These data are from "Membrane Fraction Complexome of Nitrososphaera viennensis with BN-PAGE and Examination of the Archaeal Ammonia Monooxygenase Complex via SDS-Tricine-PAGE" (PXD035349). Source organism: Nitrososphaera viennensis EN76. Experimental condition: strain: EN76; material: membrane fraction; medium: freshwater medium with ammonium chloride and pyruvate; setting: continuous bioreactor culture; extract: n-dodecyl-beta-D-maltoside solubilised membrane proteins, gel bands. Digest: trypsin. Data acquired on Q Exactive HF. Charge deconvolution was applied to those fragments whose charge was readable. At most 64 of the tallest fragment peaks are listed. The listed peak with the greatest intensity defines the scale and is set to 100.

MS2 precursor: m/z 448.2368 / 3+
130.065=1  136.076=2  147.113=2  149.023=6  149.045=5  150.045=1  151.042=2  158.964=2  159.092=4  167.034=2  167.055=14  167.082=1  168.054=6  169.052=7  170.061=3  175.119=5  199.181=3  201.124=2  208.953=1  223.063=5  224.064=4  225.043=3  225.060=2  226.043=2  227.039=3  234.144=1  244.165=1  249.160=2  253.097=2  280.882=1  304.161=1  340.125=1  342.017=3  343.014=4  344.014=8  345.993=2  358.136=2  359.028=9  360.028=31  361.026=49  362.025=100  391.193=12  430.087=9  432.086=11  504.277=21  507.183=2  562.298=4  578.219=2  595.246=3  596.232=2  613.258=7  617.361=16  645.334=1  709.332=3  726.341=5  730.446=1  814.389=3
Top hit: QNDPSAIILSER (high)
PTMs: none; Formula: C56H95N17O21; Error: -0.2 ppm; Share of listed intensity explained: 19%; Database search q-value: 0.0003; From protein: ABC efflux transporter, FtsX-domain permease protein (NVIE_028560, A0A060HPR4); Position in protein: 150-161; Neutral mass: 1341.689 Da; Order not shown by the fragments: Q1-D3, P4-A6
Explained peaks:
175.119 → y1+
304.161 → y2+
391.193 → y3+
504.277 → y4+
617.361 → y5+
730.446 → y6+
358.136 → b3+
613.258 → b6+
726.341 → b7+
340.125 → b3-H2O+
595.246 → b6-H2O+
596.232 → b6-NH3+